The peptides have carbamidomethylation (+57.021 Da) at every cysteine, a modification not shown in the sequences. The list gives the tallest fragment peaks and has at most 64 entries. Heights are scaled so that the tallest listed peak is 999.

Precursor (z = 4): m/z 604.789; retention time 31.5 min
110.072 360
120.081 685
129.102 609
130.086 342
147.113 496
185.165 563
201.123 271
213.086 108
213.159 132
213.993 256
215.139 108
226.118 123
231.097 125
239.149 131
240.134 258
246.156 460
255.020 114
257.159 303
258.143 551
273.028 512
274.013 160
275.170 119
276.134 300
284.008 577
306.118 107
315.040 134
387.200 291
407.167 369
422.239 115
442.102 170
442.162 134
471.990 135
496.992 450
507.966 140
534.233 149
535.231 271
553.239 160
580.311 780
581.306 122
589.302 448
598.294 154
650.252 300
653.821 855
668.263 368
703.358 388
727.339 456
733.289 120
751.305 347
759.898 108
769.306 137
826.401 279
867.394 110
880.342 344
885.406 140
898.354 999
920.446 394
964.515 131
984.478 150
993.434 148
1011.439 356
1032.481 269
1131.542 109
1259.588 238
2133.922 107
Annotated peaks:
y1	147.113
y2	275.170
y3	422.239
y5	580.311
y9	920.446
y11(2+)	589.302
y12(2+)	653.821
y13(2+)	703.358
y14(2+)	759.898
b5	553.239
b6	668.263
b7	769.306
b8	898.354
b9	1011.439
y1-H2O	129.102
y1-NH3	130.086
y2-H2O	257.159
y2-NH3	258.143
b3-H2O	306.118
b4-H2O	407.167
b5-H2O	535.231
b6-H2O	650.252
b7-H2O	751.305
b8-H2O	880.342
b9-H2O	993.434
int(LV-CO)	185.165
int(TE-H2O)	213.086
int(LV)	213.159
int(PAG)	226.118
int(TE)	231.097
int(FQ)	276.134
int(ETR)	387.200
Imm-H	110.072
Imm-F	120.081
Best hit: EGHTQDTELVETRPAGDGTFQK (prob. 0.99)
Mods: none
Formula: C101H158N30O39
Share of listed intensity explained: 65%
Protein's organism: Homo sapiens
Order not shown by the fragments: E1-Q5, T12-R13, P14-D17, G18-T19

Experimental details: Sample species: Homo sapiens. Which fragmentation method? HCD.